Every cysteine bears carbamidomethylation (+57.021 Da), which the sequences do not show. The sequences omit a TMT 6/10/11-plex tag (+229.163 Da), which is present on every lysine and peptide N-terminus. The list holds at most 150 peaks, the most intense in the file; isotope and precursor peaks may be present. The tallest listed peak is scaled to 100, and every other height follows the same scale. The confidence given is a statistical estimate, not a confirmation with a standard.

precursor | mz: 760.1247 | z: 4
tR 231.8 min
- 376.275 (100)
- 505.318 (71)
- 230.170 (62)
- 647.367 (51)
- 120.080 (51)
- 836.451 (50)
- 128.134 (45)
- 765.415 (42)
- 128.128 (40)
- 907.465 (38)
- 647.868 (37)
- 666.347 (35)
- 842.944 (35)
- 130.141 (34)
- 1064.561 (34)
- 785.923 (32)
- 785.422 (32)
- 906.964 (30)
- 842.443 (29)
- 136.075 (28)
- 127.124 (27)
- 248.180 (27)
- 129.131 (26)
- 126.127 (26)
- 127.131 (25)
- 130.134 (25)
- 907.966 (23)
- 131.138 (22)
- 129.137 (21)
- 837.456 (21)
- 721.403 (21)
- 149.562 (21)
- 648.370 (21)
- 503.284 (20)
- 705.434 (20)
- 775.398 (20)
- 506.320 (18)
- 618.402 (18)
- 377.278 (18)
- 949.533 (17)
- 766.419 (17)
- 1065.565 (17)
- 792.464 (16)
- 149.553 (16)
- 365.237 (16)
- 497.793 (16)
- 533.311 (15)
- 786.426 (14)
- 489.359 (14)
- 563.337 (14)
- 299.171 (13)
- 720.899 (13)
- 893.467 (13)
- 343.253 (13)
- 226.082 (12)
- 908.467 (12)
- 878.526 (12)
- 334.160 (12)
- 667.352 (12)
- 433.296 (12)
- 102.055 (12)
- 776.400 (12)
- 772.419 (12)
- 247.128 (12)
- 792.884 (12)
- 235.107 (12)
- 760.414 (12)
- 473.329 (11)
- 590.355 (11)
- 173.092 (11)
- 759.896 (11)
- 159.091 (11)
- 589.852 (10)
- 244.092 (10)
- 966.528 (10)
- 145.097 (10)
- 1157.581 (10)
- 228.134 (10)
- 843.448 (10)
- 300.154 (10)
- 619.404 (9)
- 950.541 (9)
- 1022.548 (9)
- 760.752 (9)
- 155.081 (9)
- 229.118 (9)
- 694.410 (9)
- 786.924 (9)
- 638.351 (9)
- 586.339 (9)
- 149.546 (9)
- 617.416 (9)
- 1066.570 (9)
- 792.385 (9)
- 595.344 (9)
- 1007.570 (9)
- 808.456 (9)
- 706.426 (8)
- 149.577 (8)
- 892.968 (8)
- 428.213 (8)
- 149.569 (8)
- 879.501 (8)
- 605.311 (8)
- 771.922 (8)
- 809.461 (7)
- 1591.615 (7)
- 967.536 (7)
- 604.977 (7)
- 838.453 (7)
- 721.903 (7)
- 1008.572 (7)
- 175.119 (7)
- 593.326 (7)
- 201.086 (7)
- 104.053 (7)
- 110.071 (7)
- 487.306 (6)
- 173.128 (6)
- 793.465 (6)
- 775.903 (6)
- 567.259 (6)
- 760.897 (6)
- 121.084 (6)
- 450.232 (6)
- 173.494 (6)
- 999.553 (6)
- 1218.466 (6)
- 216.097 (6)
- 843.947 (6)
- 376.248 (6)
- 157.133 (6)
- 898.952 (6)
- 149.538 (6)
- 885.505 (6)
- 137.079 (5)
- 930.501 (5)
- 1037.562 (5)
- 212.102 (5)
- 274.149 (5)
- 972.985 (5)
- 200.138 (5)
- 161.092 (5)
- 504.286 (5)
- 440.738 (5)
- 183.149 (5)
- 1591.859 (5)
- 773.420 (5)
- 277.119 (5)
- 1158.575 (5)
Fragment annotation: 376.275 (y1) | 230.170 (cleaved tag) | 120.080 (imm F) | 128.134 (reporter) | 128.128 (reporter) | 130.141 (reporter) | 127.124 (reporter) | 129.131 (reporter) | 126.127 (reporter) | 127.131 (reporter) | 130.134 (reporter) | 131.138 (reporter) | 129.137 (reporter) | 705.434 (y4) | 775.398 (b11 2+) | 618.402 (y3) | 377.278 (y1 iso1) | 489.359 (y2) | 102.055 (imm E) | 159.091 (imm W) | 619.404 (y3 iso1) | 104.053 (imm M) | 110.071 (imm H) | 775.903 (b11 2+ iso1) | 121.084 (imm F iso1)
Call: ARGRSQPWDEHEASSDFM(+15.99)SQ(+0.98)LK
Match probability: 85%
Next best: none
PTMs: oxidation on M18 and deamidation on Q20
Chemical formula: C124[13C]8H203N35[15N]2O43S
Theoretical neutral mass: 3036.4765 Da
Intensity explained: 28%
Bond coverage: 5 of 21
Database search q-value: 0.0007
Order taken from the database: A1-H11, E12-M18

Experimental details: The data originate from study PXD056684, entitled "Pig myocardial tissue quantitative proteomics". Source species: Sus scrofa domesticus. Conditions of this sample: strain: Large White; material: myocardial tissue. Digestion enzyme: trypsin. Note that the data were acquired on Orbitrap Fusion with HCD fragmentation.